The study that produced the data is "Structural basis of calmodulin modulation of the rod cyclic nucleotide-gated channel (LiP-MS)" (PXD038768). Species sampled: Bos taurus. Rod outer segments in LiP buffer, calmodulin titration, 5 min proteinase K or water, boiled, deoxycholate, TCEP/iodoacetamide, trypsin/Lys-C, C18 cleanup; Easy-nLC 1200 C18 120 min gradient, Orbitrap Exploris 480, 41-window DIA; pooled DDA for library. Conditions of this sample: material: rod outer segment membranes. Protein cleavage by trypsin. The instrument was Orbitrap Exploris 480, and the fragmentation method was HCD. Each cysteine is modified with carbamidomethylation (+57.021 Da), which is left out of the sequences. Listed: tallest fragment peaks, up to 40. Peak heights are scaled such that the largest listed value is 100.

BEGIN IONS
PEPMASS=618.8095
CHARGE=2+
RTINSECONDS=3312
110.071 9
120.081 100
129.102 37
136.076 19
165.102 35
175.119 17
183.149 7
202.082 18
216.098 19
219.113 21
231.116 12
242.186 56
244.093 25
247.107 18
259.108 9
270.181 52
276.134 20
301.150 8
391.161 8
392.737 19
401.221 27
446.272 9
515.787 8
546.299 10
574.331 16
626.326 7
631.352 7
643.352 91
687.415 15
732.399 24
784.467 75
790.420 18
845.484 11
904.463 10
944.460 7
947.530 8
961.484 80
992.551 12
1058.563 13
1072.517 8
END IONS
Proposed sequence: FQGNFPGSVQR [high]
Modified residues: none
Formula: C55H81N17O16
Monoisotopic mass: 1235.6047 Da
Mass error: -0.2 ppm
Explained intensity: 39%
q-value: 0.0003
Protein: Retinal-specific phospholipid-transporting ATPase ABCA4 (ABCA4, F1MWM0)
Residues: 2187-2197
Termini: one end was not made by the enzyme
Order not shown by the fragments: F1-Q2, G7-Q10
Fragment annotation:
  120.081 F immonium
  643.352 y6
  961.484 y9
  276.134 b2
  790.420 y7
  175.119 y1
  546.299 y5
  904.463 y8
  259.108 b2-NH3
  1072.517 y10-NH3
  626.326 y6-NH3
  944.460 y9-NH3